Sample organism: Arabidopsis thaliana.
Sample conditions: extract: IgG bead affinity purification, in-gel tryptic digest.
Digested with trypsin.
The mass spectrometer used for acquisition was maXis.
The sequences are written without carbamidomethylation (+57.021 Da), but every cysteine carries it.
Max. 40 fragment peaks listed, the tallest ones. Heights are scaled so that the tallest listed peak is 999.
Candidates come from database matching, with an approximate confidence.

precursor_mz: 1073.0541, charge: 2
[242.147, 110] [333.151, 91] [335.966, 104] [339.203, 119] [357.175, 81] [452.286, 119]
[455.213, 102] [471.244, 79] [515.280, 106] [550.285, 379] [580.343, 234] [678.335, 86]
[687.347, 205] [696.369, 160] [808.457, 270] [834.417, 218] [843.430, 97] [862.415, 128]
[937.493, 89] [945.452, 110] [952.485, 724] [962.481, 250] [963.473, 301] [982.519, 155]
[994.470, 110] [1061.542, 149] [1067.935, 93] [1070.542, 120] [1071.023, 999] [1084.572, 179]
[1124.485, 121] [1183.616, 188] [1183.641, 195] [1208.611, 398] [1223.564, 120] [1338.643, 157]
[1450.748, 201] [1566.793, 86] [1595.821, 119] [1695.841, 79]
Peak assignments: 550.29 (y5); 687.35 (y6 +H); 834.42 (y7 +F); 962.48 (y8 +Q); 1061.54 (y9 +V); 1208.61 (y10 +F); 1450.75 (y12 +LE); 952.49 (y16^2); 242.15 (b3 +AGL); 339.20 (b4 +P); 452.29 (b5 +L); 580.34 (b6 +Q); 808.46 (b8 +DL); 937.49 (b9 +E); 1084.57 (b10 +F); 1183.64 (b11 +V); 1595.82 (b14 +QFH); 982.52 (b18^2); 945.45 (y8-NH3); 357.18 (LQD internal)
Interpretation: AGLPLQDLEFVQFHPTGIY
Reliability: very high, 99%
Mods: none; Formula: C102H149N23O28; Precursor neutral mass: 2144.094 Da; Residues the ladder does not order: A1-L3, P15-I18